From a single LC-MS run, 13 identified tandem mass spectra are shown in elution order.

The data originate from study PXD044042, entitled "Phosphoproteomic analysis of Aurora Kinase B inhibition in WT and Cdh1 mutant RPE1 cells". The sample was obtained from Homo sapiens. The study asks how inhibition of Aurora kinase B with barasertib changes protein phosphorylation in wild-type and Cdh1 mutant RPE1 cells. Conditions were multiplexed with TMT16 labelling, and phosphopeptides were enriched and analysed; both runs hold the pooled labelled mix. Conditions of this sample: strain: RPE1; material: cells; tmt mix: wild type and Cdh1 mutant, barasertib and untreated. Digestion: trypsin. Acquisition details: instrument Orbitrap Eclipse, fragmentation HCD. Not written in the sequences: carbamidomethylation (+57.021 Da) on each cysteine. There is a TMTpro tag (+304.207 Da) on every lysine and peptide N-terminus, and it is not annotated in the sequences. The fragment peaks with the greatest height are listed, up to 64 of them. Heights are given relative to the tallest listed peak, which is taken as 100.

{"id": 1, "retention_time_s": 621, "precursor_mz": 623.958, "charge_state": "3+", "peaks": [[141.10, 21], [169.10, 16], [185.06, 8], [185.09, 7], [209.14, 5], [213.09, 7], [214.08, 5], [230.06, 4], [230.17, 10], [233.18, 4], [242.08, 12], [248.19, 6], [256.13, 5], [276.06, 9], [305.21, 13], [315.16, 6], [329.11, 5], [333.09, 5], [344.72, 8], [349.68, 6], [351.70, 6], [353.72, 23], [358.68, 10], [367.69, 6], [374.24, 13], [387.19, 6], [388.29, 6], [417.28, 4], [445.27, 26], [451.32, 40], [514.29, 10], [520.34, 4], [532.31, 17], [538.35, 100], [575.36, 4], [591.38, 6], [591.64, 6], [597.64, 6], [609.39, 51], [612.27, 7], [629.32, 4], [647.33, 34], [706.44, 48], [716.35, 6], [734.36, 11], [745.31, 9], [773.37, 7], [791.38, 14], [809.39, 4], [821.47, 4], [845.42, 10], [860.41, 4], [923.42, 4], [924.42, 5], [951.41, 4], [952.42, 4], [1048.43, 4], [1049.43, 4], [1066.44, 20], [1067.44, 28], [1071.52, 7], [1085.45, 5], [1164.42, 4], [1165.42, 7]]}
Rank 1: S(ph)ASDSGCDPASK
Match confidence: 98%
Alternatives: nothing close
Matched intensity: 68% | Protein: Lysine-specific demethylase 3B (KDM3B, Q7LBC6)
Marked peaks: [(451.32, "y1"), (538.35, "y2"), (609.39, "y3"), (706.44, "y4"), (353.72, "y4++"), (821.47, "y5"), (745.31, "b4"), (1164.42, "b8"), (520.34, "y2-H2O"), (591.38, "y3-H2O"), (344.72, "y4-H2O++"), (445.27, "b2-H3PO4"), (532.31, "b3-H3PO4"), (612.27, "b3-H2O"), (647.33, "b4-H3PO4"), (734.36, "b5-H3PO4"), (791.38, "b6-H3PO4"), (951.41, "b7-H3PO4"), (1066.44, "b8-H3PO4"), (141.10, "internal-PA-CO"), (169.10, "internal-PA"), (185.09, "internal-DP-CO"), (213.09, "internal-DP"), (256.13, "internal-PAS"), (276.06, "internal-CD"), (333.09, "internal-GCD"), (305.21, "whole tag"), (952.42, "b7-H3PO4 13C")]

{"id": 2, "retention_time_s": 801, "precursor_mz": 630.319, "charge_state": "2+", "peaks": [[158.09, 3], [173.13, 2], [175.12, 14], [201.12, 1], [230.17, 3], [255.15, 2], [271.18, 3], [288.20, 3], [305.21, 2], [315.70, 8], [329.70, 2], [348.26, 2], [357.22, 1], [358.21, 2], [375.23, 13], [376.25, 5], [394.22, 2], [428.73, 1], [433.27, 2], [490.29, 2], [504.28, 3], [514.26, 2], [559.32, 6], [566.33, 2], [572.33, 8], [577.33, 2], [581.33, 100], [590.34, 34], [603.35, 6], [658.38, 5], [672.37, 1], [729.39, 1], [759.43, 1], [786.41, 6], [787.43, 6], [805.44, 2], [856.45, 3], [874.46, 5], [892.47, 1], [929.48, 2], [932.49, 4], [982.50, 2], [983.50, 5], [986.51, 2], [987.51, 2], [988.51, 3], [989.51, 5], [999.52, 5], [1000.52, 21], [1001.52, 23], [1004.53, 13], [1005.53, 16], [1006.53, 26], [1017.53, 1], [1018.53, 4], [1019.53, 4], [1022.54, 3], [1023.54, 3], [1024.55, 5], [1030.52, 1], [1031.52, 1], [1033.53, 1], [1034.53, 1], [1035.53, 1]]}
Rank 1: AGGS(ph)VESLR
Match confidence: 99%
Alternatives: nothing close
Matched intensity: 46% | Protein: SAM and SH3 domain-containing protein 1 (SASH1, O94885)
Marked peaks: [(175.12, "y1"), (288.20, "y2"), (375.23, "y3"), (504.28, "y4"), (603.35, "y5"), (376.25, "b1"), (433.27, "b2"), (490.29, "b3"), (158.09, "y1-NH3"), (271.18, "y2-NH3"), (357.22, "y3-H2O"), (358.21, "y3-NH3"), (672.37, "y6-H3PO4"), (729.39, "y7-H3PO4"), (786.41, "y8-H3PO4"), (559.32, "b4-H3PO4"), (658.38, "b5-H3PO4"), (787.43, "b6-H3PO4"), (874.46, "b7-H3PO4"), (348.26, "a1"), (581.33, "p-H3PO4++"), (173.13, "internal-SL-CO"), (201.12, "internal-SL"), (305.21, "whole tag")]

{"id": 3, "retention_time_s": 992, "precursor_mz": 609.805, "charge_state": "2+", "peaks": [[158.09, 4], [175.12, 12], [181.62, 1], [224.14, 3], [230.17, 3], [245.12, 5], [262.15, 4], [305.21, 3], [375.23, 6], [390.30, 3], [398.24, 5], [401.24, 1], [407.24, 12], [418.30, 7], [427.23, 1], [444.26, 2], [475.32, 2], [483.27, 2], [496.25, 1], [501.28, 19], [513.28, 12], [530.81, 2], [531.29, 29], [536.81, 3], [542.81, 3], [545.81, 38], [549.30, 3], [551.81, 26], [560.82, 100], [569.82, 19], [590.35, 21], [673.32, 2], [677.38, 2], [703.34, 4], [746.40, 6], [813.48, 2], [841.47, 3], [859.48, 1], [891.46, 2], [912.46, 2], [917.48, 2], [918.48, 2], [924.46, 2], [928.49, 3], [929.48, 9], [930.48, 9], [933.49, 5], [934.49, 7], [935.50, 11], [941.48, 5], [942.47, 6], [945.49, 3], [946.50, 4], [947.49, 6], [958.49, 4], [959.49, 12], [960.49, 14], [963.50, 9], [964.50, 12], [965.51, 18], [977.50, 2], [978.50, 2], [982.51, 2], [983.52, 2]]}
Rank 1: LGDSS(ph)LSR
Match confidence: 98%
Alternatives: nothing close
Matched intensity: 40% | Protein: Eukaryotic translation initiation factor 3 subunit A (EIF3A, Q14152)
Marked peaks: [(175.12, "y1"), (262.15, "y2"), (375.23, "y3"), (418.30, "b1"), (475.32, "b2"), (590.35, "b3"), (677.38, "b4"), (158.09, "y1-NH3"), (245.12, "y2-NH3"), (444.26, "y4-H3PO4"), (531.29, "y5-H3PO4"), (703.34, "y7-H3PO4"), (746.40, "b5-H3PO4"), (859.48, "b6-H3PO4"), (390.30, "a1"), (560.82, "p-H3PO4++"), (305.21, "whole tag")]

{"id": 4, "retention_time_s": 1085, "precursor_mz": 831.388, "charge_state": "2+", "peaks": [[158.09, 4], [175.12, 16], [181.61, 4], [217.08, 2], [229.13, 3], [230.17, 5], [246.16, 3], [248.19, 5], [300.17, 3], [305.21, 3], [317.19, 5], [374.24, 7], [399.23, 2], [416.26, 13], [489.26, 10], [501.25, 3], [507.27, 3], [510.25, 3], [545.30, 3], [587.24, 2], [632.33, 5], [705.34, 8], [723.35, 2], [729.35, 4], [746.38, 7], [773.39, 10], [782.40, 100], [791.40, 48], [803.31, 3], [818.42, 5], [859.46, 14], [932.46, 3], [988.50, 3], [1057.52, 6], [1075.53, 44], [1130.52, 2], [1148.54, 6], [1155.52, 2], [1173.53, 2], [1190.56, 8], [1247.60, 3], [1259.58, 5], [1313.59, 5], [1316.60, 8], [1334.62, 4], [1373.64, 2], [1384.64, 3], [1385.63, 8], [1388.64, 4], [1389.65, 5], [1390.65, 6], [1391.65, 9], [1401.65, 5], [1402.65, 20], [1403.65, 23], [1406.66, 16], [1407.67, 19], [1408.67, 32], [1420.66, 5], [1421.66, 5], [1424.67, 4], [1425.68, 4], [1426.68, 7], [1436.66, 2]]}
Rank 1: S(ph)DSELNSEVAAR
Match confidence: 99%
Alternatives: nothing close
Matched intensity: 49% | Protein: Plasma membrane ascorbate-dependent reductase CYBRD1 (CYBRD1, Q53TN4)
Marked peaks: [(175.12, "y1"), (246.16, "y2"), (317.19, "y3"), (416.26, "y4"), (545.30, "y5"), (632.33, "y6"), (746.38, "y7"), (859.46, "y8"), (988.50, "y9"), (1075.53, "y10"), (1190.56, "y11"), (587.24, "b2"), (803.31, "b4"), (158.09, "y1-NH3"), (229.13, "y2-NH3"), (300.17, "y3-NH3"), (399.23, "y4-NH3"), (729.35, "y7-NH3"), (1057.52, "y10-H2O"), (1173.53, "y11-NH3"), (489.26, "b2-H3PO4"), (705.34, "b4-H3PO4"), (818.42, "b5-H3PO4"), (932.46, "b6-H3PO4"), (1148.54, "b8-H3PO4"), (1247.60, "b9-H3PO4"), (782.40, "p-H3PO4++"), (217.08, "internal-SE"), (305.21, "whole tag")]

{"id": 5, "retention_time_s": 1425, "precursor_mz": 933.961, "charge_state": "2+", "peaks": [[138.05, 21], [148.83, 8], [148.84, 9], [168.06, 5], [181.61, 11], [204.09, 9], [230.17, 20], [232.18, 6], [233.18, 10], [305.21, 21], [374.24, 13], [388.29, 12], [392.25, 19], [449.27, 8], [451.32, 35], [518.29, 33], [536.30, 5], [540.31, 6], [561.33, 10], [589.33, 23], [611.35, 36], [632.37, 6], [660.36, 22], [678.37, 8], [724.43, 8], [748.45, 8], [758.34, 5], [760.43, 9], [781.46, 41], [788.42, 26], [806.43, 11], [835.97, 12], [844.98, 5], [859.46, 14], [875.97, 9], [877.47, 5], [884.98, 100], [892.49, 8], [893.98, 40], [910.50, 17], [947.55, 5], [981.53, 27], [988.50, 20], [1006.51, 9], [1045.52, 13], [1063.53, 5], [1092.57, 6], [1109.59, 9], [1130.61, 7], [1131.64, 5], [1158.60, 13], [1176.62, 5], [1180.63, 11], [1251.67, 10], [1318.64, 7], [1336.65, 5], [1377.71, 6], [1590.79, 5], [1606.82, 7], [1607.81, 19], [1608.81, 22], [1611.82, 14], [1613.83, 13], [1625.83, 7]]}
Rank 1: SGS(ph)AAQAEGLCK
Match confidence: 90%
Alternatives: nothing close
Matched intensity: 58% | Protein: Dol-P-Man:Man(5)GlcNAc(2)-PP-Dol alpha-1,3-mannosyltransferase (ALG3, Q92685)
Marked peaks: [(451.32, "y1"), (611.35, "y2"), (724.43, "y3"), (781.46, "y4"), (910.50, "y5"), (981.53, "y6"), (1109.59, "y7"), (1180.63, "y8"), (1251.67, "y9"), (392.25, "b1"), (449.27, "b2"), (758.34, "b5"), (892.49, "y5-H2O"), (1092.57, "y7-NH3"), (1377.71, "y11-H3PO4"), (518.29, "b3-H3PO4"), (589.33, "b4-H3PO4"), (660.36, "b5-H3PO4"), (788.42, "b6-H3PO4"), (859.46, "b7-H3PO4"), (988.50, "b8-H3PO4"), (1045.52, "b9-H3PO4"), (1158.60, "b10-H3PO4"), (1318.64, "b11-H3PO4"), (884.98, "p-H3PO4++"), (305.21, "whole tag")]

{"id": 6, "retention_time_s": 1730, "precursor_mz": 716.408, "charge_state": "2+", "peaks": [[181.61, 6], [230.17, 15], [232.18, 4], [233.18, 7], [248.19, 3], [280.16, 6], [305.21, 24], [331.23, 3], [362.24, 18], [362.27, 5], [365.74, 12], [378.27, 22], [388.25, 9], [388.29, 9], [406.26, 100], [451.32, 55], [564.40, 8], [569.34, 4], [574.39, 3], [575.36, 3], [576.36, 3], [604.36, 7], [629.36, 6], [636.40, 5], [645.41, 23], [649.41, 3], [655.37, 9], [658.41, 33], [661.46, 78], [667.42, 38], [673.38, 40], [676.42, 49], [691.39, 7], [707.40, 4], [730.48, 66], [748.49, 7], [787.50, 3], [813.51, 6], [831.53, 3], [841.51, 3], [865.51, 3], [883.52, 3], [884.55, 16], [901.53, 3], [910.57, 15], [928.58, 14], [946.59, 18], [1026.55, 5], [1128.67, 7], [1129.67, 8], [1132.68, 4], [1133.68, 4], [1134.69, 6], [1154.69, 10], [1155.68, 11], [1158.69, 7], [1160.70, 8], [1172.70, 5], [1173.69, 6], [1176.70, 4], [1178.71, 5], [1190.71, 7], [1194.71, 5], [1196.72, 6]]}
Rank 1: TPTS(ph)PLK
Match confidence: 98%
Alternatives: nothing close
Matched intensity: 54%
Marked peaks: [(451.32, "y1"), (564.40, "y2"), (661.46, "y3"), (1026.55, "y6"), (406.26, "b1"), (604.36, "b3"), (730.48, "y4-H3PO4"), (365.74, "y4-H3PO4++"), (831.53, "y5-H3PO4"), (928.58, "y6-H3PO4"), (673.38, "b4-H3PO4"), (883.52, "b6-H3PO4"), (378.27, "a1"), (576.36, "a3"), (667.42, "p-H3PO4++"), (707.40, "p-H2O++"), (305.21, "whole tag")]

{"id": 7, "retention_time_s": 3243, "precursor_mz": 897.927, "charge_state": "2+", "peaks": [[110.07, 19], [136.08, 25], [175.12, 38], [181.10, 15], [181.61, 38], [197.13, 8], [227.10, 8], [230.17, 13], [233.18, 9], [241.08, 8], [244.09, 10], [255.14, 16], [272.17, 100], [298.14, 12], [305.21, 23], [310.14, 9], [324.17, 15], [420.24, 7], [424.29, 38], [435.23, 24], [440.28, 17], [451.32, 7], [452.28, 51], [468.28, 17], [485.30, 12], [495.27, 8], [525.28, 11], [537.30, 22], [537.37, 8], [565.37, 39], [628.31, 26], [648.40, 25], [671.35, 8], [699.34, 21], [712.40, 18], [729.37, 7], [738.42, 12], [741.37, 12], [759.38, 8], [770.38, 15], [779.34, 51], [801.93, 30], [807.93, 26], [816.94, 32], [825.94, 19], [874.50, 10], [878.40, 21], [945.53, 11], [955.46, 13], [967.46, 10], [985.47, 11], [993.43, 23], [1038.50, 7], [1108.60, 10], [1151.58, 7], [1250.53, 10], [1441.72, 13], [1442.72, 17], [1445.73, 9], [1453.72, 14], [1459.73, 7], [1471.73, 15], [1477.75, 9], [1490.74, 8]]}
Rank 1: FLM(ox)PEAYPSS(ph)PR
Match confidence: 90%
Alternatives: FLM(ox)PEAYPS(ph)SPR [10%]
Too few site-determining ions to place the modification firmly.
Matched intensity: 39% | Protein: Signal-induced proliferation-associated 1-like protein 1 (SIPA1L1, O43166)
Marked peaks for the leading candidate: [(175.12, "y1"), (272.17, "y2"), (452.28, "b1"), (565.37, "b2"), (712.40, "b3"), (255.14, "y2-NH3"), (525.28, "y5-H3PO4"), (759.38, "y7-H3PO4"), (985.47, "y9-H3PO4"), (648.40, "b3-CH4SO"), (874.50, "b5-CH4SO"), (945.53, "b6-CH4SO"), (1108.60, "b7-CH4SO"), (424.29, "a1"), (537.37, "a2"), (298.14, "internal-PEA"), (136.08, "Imm-Y"), (305.21, "whole tag")]

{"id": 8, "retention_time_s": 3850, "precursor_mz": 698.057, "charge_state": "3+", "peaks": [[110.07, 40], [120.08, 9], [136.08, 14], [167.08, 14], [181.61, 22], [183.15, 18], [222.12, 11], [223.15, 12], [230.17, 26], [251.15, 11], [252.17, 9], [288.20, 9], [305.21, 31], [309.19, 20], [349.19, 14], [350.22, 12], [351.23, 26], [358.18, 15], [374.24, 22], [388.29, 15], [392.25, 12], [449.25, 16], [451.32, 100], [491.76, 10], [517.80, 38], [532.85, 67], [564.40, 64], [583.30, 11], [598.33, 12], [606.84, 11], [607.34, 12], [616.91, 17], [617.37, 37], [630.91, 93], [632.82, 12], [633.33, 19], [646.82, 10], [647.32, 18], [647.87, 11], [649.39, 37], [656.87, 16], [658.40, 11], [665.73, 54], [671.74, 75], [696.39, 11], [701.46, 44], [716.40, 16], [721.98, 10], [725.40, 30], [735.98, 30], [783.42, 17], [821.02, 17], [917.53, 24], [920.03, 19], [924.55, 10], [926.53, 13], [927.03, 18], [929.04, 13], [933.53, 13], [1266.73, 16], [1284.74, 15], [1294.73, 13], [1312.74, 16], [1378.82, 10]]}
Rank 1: SRS(ph)PLGFYVHLK
Match confidence: 98%
Alternatives: nothing close
Matched intensity: 30% | Protein: RNA-binding protein 12B (RBM12B, Q8IXT5)
Marked peaks: [(451.32, "y1"), (564.40, "y2"), (701.46, "y3"), (351.23, "y3++"), (392.25, "b1"), (358.18, "b3++"), (491.76, "b6++"), (646.82, "b8++"), (617.37, "b3-H3PO4"), (309.19, "b3-H3PO4++"), (350.22, "internal-VHL"), (110.07, "Imm-H"), (120.08, "Imm-F"), (136.08, "Imm-Y"), (305.21, "whole tag")]

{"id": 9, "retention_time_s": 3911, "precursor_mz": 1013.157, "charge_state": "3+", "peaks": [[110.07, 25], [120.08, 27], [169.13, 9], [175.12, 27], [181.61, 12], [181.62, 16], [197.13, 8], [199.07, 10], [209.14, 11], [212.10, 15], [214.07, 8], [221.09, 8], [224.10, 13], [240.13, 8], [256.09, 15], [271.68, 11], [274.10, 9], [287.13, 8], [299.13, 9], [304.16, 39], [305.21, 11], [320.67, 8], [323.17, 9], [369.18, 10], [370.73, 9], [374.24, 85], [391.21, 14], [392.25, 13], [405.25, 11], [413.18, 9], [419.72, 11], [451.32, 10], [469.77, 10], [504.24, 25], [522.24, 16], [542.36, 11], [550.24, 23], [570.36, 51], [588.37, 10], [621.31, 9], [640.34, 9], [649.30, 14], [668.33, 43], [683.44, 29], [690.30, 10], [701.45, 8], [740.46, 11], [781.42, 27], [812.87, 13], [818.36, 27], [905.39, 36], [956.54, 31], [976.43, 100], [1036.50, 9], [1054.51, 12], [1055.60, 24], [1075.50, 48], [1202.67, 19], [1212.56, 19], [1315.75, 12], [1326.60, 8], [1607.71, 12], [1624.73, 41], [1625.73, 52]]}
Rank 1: S(ph)PVIGSEVFLPNSNHVASGAGEAEER
Match confidence: 99%
Alternatives: nothing close
Matched intensity: 73% | Protein: Protein PML (PML, P29590)
Marked peaks: [(175.12, "y1"), (304.16, "y2"), (504.24, "y4"), (690.30, "y6"), (818.36, "y8"), (905.39, "y9"), (976.43, "y10"), (1075.50, "y11"), (1212.56, "y12"), (1326.60, "y13"), (1624.73, "y16"), (812.87, "y16++"), (668.33, "b3"), (781.42, "b4"), (1054.51, "b7"), (287.13, "y2-NH3"), (1607.71, "y16-NH3"), (570.36, "b3-H3PO4"), (683.44, "b4-H3PO4"), (740.46, "b5-H3PO4"), (956.54, "b7-H3PO4"), (1036.50, "b7-H2O"), (1055.60, "b8-H3PO4"), (1202.67, "b9-H3PO4"), (1315.75, "b10-H3PO4"), (640.34, "a3"), (169.13, "internal-PV-CO"), (197.13, "internal-PV"), (212.10, "internal-PN"), (256.09, "internal-GSE-H2O"), (274.10, "internal-GSE"), (299.13, "internal-PNS"), (413.18, "internal-PNSN"), (550.24, "internal-PNSNH"), (649.30, "internal-PNSNHV"), (110.07, "Imm-H"), (120.08, "Imm-F"), (305.21, "whole tag"), (1625.73, "y16 13C")]

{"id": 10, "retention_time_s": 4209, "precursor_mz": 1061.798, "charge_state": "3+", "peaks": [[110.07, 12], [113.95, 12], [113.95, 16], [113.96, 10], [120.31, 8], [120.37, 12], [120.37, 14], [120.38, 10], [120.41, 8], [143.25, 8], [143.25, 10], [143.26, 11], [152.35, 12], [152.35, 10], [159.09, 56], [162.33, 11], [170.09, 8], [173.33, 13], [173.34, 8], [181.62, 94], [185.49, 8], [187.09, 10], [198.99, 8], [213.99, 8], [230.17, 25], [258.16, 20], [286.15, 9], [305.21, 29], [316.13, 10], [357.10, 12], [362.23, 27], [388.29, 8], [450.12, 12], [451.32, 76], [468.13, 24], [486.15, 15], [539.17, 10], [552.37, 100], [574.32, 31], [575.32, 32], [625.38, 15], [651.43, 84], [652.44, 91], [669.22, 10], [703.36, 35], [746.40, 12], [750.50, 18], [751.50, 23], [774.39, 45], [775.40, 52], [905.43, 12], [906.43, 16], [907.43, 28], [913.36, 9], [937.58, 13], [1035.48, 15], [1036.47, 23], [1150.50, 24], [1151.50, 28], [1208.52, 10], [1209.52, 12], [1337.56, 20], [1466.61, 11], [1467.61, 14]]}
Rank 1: GPDEAMEDGEEGS(ph)DDEAEWVVTK
Match confidence: 90%
Alternatives: nothing close
Matched intensity: 37% | Protein: EH domain-containing protein 2 (EHD2, Q9NZN4)
Marked peaks: [(451.32, "y1"), (552.37, "y2"), (651.43, "y3"), (750.50, "y4"), (362.23, "b1"), (574.32, "b3"), (703.36, "b4"), (774.39, "b5"), (905.43, "b6"), (746.40, "a5"), (159.09, "Imm-W"), (305.21, "whole tag")]

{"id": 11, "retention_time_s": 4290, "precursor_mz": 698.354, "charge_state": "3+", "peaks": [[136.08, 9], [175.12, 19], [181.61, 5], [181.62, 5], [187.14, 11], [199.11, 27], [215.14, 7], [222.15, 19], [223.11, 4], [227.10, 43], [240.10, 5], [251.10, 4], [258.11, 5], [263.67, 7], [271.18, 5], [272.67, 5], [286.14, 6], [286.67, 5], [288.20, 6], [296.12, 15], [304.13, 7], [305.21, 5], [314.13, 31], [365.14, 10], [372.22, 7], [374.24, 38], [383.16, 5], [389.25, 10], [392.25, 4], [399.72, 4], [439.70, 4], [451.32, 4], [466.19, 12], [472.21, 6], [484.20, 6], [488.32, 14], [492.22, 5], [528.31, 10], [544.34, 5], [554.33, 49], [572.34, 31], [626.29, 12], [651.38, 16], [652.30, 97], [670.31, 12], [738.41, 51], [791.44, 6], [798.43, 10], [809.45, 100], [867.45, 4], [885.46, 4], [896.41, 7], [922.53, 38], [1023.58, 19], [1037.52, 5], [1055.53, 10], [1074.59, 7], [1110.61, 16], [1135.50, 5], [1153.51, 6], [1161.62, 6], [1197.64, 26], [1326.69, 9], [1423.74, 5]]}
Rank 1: S(ph)PTPESSTIASYVTLR
Match confidence: 99%
Alternatives: nothing close
Matched intensity: 71% | Protein: Pleckstrin homology domain-containing family A member 5 (PLEKHA5, Q9HAU0)
Marked peaks: [(175.12, "y1"), (288.20, "y2"), (389.25, "y3"), (488.32, "y4"), (651.38, "y5"), (738.41, "y6"), (809.45, "y7"), (922.53, "y8"), (1023.58, "y9"), (1110.61, "y10"), (1197.64, "y11"), (1326.69, "y12"), (1423.74, "y13"), (472.21, "b1"), (670.31, "b3"), (896.41, "b5"), (271.18, "y2-NH3"), (372.22, "y3-NH3"), (791.44, "y7-H2O"), (572.34, "b3-H3PO4"), (652.30, "b3-H2O"), (798.43, "b5-H3PO4"), (885.46, "b6-H3PO4"), (1153.51, "b8-H2O"), (187.14, "internal-TI-CO"), (199.11, "internal-PT"), (215.14, "internal-TI"), (223.11, "internal-SY-CO"), (227.10, "internal-PE"), (251.10, "internal-SY"), (296.12, "internal-PES-H2O"), (314.13, "internal-PES"), (136.08, "Imm-Y"), (305.21, "whole tag")]

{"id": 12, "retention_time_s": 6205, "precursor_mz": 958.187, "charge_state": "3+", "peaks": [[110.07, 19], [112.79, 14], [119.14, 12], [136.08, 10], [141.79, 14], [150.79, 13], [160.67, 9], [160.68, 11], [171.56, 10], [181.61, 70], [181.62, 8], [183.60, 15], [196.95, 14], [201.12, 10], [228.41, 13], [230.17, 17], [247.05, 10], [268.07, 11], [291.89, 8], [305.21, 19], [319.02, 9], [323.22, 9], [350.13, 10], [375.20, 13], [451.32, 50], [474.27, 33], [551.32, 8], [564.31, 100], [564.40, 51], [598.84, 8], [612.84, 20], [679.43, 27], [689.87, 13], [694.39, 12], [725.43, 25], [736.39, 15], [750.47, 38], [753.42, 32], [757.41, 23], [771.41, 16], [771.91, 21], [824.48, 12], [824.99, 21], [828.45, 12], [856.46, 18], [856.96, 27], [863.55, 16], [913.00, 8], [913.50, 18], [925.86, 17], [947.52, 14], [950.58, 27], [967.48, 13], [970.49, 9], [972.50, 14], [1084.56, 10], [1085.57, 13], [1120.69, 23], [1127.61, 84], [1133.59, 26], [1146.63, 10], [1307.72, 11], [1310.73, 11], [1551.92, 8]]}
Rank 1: YREPPPT(ph)PPGYLGISLADLK
Match confidence: 99%
Alternatives: nothing close
Matched intensity: 58% | Protein: Rap guanine nucleotide exchange factor 6 (RAPGEF6, Q8TEU7)
Marked peaks: [(451.32, "y1"), (564.40, "y2"), (679.43, "y3"), (750.47, "y4"), (863.55, "y5"), (950.58, "y6"), (1120.69, "y8"), (824.48, "y13++"), (753.42, "b3"), (947.52, "b5"), (474.27, "b5++"), (736.39, "b3-NH3"), (1127.61, "b7-H3PO4"), (564.31, "b7-H3PO4++"), (612.84, "b8-H3PO4++"), (689.87, "b10-H3PO4++"), (771.41, "b11-H3PO4++"), (856.46, "b13-H3PO4++"), (913.00, "b14-H3PO4++"), (725.43, "a3"), (201.12, "internal-IS"), (136.08, "Imm-Y"), (305.21, "whole tag"), (771.91, "b11-H3PO4++ 13C"), (824.99, "y13++ 13C"), (856.96, "b13-H3PO4++ 13C")]

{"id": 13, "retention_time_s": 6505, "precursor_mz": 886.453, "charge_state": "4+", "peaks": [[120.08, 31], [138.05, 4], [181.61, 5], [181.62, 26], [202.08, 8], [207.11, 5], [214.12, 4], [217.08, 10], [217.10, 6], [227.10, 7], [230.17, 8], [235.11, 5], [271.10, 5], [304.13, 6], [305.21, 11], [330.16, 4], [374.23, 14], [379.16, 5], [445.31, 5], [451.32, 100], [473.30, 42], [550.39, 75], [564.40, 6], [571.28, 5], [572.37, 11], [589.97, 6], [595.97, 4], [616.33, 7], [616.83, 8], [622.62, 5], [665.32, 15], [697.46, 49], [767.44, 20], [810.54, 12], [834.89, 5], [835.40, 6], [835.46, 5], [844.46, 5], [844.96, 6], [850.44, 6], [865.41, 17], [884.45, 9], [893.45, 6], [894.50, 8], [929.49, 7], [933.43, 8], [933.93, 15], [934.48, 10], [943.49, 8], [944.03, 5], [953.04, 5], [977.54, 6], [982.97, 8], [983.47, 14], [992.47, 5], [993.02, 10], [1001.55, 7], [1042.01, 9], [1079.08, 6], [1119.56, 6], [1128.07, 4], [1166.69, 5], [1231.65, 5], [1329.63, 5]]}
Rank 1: S(ph)VPNT(ph)PLRPNQQSVVNSSFSELFVK
Match confidence: 90%
Alternatives: nothing close
Matched intensity: 64% | Protein: Thyroid receptor-interacting protein 11 (TRIP11, Q15643)
Marked peaks: [(451.32, "y1"), (550.39, "y2"), (697.46, "y3"), (810.54, "y4"), (571.28, "b2"), (1329.63, "b8"), (665.32, "b8++"), (834.89, "b11++"), (473.30, "b2-H3PO4"), (865.41, "b5-H3PO4"), (1231.65, "b8-H3PO4"), (616.33, "b8-H3PO4++"), (893.45, "b13-H3PO4++"), (933.43, "b13-H2O++"), (933.93, "b13-NH3++"), (982.97, "b14-H2O++"), (983.47, "b14-NH3++"), (202.08, "internal-NS"), (207.11, "internal-SF-CO"), (214.12, "internal-VN"), (217.08, "internal-SE"), (217.10, "internal-SF-H2O"), (235.11, "internal-SF"), (330.16, "internal-SEL"), (120.08, "Imm-F"), (305.21, "whole tag"), (616.83, "b8-H3PO4++ 13C"), (835.40, "b11++ 13C")]